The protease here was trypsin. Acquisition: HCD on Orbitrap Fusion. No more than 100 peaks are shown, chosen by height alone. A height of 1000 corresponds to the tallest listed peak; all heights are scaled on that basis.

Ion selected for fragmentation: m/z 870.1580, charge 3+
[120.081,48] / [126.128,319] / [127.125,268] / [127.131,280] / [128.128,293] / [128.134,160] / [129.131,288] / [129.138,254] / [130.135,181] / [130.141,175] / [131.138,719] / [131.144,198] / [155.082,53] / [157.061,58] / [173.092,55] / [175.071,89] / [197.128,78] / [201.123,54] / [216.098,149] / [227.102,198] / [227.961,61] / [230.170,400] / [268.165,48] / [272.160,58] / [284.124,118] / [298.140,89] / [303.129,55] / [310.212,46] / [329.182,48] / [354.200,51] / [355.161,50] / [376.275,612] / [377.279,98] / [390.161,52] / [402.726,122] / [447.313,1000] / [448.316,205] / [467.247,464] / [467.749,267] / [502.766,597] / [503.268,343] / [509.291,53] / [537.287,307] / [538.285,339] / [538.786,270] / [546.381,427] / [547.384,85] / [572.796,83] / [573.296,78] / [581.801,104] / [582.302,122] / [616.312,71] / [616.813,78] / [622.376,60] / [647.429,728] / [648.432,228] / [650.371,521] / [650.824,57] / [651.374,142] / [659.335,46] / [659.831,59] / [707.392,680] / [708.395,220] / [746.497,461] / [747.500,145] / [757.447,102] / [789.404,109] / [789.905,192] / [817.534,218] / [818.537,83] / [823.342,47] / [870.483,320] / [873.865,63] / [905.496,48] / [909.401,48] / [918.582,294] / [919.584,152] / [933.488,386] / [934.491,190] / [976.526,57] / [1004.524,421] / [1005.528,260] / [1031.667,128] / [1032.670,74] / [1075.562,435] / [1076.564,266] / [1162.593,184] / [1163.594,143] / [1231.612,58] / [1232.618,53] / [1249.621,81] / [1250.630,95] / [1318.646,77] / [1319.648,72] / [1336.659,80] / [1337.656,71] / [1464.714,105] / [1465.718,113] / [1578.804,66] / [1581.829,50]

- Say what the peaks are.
  * 376.28 = y1 +K[TMT6plex]
* 447.31 = y2 +A
* 546.38 = y3 +V
* 647.43 = y4 +T
* 746.50 = y5 +V
* 817.53 = y6 +A
* 918.58 = y7 +T
* 1031.67 = y8 +L
* 537.29 = b3 +[TMT6plex]-SGY
* 650.37 = b4 +L
* 707.39 = b5 +G
* 933.49 = b7 +PE
* 1004.52 = b8 +A
* 1075.56 = b9 +A
* 1162.59 = b10 +S
* 1249.62 = b11 +S
* 1336.66 = b12 +S
* 1464.71 = b13 +Q
* 1231.61 = b11-H2O
* 1318.65 = b12-H2O
* 509.29 = a3
* 622.38 = a4
* 905.50 = a7
* 976.53 = a8
* 155.08 = int(GP)
* 157.06 = int(SS-H2O)
* 173.09 = int(TA)
* 175.07 = int(SS)
* 201.12 = int(VT)
* 216.10 = int(SQ)
* 227.10 = int(PE)
* 268.17 = int(LGP)
* 272.16 = int(TAV)
* 284.12 = int(GPE)
* 298.14 = int(PEA)
* 303.13 = int(SSQ)
* 329.18 = int(SQL)
* 355.16 = int(GPEA)
* 390.16 = int(SSSQ)
* 230.17 = tag ion
* 126.13 = tag reporter
* 127.13 = tag reporter
* 127.13 = tag reporter
* 128.13 = tag reporter
* 128.13 = tag reporter
* 129.13 = tag reporter
* 129.14 = tag reporter
* 130.14 = tag reporter
* 130.14 = tag reporter
* 131.14 = tag reporter
* 131.14 = tag reporter
* 377.28 = y1 iso1
* 448.32 = y2 iso1
* 547.38 = y3 iso1
* 648.43 = y4 iso1
* 651.37 = b4 iso1
* 708.40 = b5 iso1
* 747.50 = y5 iso1
* 818.54 = y6 iso1
* 919.58 = y7 iso1
* 934.49 = b7 iso1
* 1005.53 = b8 iso1
* 1032.67 = y8 iso1
* 1076.56 = b9 iso1
* 1163.59 = b10 iso1
* 1232.62 = b11-H2O iso1
* 1250.63 = b11 iso1
* 1319.65 = b12-H2O iso1
* 1337.66 = b12 iso1
* 1465.72 = b13 iso1

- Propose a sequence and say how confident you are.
  - [TMT6plex]-SGYLGPEAASSSQLLTAVTVAK[TMT6plex] (prob. 99%)